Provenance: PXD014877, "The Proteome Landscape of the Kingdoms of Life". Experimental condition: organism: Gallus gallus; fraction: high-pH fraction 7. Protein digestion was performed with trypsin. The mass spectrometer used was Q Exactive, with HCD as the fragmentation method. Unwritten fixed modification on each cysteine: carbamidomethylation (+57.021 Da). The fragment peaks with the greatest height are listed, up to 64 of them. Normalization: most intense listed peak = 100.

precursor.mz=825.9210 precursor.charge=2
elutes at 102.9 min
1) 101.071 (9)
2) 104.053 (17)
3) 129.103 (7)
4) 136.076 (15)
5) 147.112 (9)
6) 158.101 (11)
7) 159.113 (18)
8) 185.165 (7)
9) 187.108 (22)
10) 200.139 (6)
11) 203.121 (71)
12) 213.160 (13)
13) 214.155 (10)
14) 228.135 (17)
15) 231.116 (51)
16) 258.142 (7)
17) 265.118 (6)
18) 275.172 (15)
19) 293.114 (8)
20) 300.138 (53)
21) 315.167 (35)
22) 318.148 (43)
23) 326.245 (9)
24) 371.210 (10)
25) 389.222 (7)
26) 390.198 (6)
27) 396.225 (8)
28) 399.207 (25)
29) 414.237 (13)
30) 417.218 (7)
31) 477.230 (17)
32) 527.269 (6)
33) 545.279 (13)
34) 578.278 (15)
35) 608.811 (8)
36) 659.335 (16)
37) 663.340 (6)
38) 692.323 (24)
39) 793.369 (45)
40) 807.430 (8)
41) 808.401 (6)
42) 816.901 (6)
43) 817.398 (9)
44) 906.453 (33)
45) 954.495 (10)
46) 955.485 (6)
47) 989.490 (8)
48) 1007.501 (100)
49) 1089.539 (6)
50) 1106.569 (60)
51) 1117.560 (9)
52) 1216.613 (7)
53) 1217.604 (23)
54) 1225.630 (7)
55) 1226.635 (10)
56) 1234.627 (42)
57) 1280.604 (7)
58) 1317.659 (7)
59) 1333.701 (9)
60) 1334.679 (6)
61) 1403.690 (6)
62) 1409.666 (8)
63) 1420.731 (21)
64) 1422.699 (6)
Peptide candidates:
* MVSVQVTLTNTSDQK	99%
Modifications: none | Molecular formula: C68H119N19O26S | Calculated mass: 1649.8294 Da | Mass error: -1.2 ppm | Share of listed intensity explained: 80% | Backbone bonds with an ion: 13 of 14 | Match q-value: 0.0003 | Protein: AP-3 complex subunit beta (AP3B1, A0A8V0YIV3)
Fragment assignments: 101.071 immonium Q, 104.053 immonium M, 129.103 y1-H2O, 147.112 y1, 159.113 internal VS-CO, 187.108 internal VS, 200.139 internal VQ-CO, 203.121 a2, 228.135 internal VQ, 231.116 b2, 258.142 y2-NH3, 275.172 y2, 300.138 b3-H2O, 315.167 internal SVQ, 318.148 b3, 389.222 a4, 390.198 y3, 399.207 b4-H2O, 414.237 internal VSVQ, 417.218 b4, 477.230 y4, 527.269 b5-H2O, 545.279 b5, 578.278 y5, 608.811 y11-H2O^2, 692.323 y6, 793.369 y7, 906.453 y8, 989.490 y9-H2O, 1007.501 y9, 1089.539 y10-NH3, 1106.569 y10, 1216.613 y11-H2O, 1217.604 y11-NH3, 1234.627 y11, 1333.701 y12, 1403.690 y13-NH3, 1420.731 y13